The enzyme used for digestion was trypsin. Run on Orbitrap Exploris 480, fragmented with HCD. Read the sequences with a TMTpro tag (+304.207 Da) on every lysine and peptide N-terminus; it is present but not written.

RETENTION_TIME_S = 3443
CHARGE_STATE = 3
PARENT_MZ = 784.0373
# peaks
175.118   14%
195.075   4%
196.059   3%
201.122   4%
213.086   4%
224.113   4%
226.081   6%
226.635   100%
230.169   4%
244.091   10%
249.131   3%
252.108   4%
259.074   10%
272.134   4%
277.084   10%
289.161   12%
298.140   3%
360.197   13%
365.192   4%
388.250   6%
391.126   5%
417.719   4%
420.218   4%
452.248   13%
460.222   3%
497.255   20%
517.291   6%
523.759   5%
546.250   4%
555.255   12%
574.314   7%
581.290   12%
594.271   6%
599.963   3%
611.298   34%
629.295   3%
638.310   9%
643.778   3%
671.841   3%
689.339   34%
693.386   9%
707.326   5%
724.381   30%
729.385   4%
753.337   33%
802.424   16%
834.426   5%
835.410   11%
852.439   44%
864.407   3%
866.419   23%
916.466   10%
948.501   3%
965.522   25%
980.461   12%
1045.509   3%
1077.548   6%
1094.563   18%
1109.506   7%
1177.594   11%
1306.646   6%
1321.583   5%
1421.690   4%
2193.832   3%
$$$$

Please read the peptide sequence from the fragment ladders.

The precursor ion at m/z 784.0373 carries charge 3+, so its neutral mass is 2349.090 Da.

The y ladder begins at 19.018 (water plus a proton) and is read from the C-terminus:
y1 175.118: +156.100 = R
y2 289.161: +114.043 = N
y3 360.197: +71.036 = A
y4 497.255: +137.058 = H
y5 611.298: +114.043 = N
y6 724.381: +113.083 = L/I
y7 852.439: +128.058 = Q
y8 965.522: +113.083 = L/I
y9 1094.563: +129.041 = E
From the last y ion to the whole peptide (MH+): 1255.53 = a stretch that the mass alone does not identify

b series, N-terminal end first, starting from the mass of a proton (1.007):
b1 452.248: +451.241 = M(+15.99) with the terminal +304.21
b2 581.290: +129.042 = E
b3 638.310: +57.020 = G
b4 753.337: +115.027 = D
b5 866.419: +113.082 = L/I
b6 980.461: +114.042 = N
b7 1109.506: +129.045 = E

Joining the ladders at b 1109.506 and y 1094.563: 147.04 = M(+15.99)

It matches M[Oxidation]EGDLNEM[Oxidation]EIQLNHANR, which is 2349.101 Da by calculation. The ladders do not distinguish L from I.

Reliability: confident
Identified fragments: 175.118 [y1]; 224.113 [internal NH-CO]; 226.081 [internal NE-H2O]; 244.091 [internal NE]; 249.131 [y4 2+]; 252.108 [internal NH]; 259.074 [internal EM[Oxidation]-H2O]; 272.134 [y2-NH3]; 277.084 [internal EM[Oxidation]]; 289.161 [y2]; 360.197 [y3]; 365.192 [internal LNH]; 391.126 [internal NEM[Oxidation]]; 452.248 [b1]; 497.255 [y4]; 517.291 [b2-CH4SO]; 574.314 [b3-CH4SO]; 581.290 [b2]; 594.271 [y5-NH3]; 611.298 [y5]; 638.310 [b3]; 689.339 [b4-CH4SO]; 724.381 [y6]; 753.337 [b4]; 802.424 [b5-CH4SO]; 835.410 [y7-NH3]; 852.439 [y7]; 866.419 [b5]; 916.466 [b6-CH4SO]; 948.501 [y8-NH3]; 965.522 [y8]; 980.461 [b6]; 1045.509 [b7-CH4SO]; 1094.563 [y9]; 1109.506 [b7]; 1177.594 [y10-CH4SO]; 1306.646 [y11-CH4SO]; 1321.583 [b9-CH4SO]